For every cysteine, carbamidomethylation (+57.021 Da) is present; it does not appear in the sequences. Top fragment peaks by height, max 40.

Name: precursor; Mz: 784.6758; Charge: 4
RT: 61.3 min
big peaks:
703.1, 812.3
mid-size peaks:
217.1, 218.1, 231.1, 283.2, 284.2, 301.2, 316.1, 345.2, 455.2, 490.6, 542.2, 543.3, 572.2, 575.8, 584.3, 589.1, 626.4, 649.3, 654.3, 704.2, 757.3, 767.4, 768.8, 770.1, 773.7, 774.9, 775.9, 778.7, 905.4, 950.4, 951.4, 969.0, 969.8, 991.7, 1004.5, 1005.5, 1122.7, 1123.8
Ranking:
  TDVFNGGITYSGSTISMPGKPGLGIIGAALLK	0.90
Modified residues: none
Theoretical neutral mass: 3134.6686 Da
Cleavages seen: 8 of 31
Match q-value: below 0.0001
Source protein: L-Ala-D/L-Glu epimerase (ykfB, O34508)
Residues: 330-361
Organism: Bacillus subtilis
Peaks accounted for: b(2) 217.1; b(3) 316.1; y(6) 572.2; y(15)^2 703.1; b(15)^2 757.3; y(16)^2 768.8; y(17)^2 812.3; b(9) 905.4; y(12) 1122.7; y(12) iso1 1123.8

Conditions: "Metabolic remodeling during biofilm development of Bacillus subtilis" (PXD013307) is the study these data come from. The biological material was derived from Bacillus subtilis subsp. subtilis NCIB 3610 = ATCC 6051 = DSM 10. Experimental condition: strain: NCIB 3610; material: pellicle biofilm cells; time: 28 h. Proteins were proteolysed with trypsin. Fragment ions were generated by HCD. The fragment scans are low resolution (about ±0.5 m/z).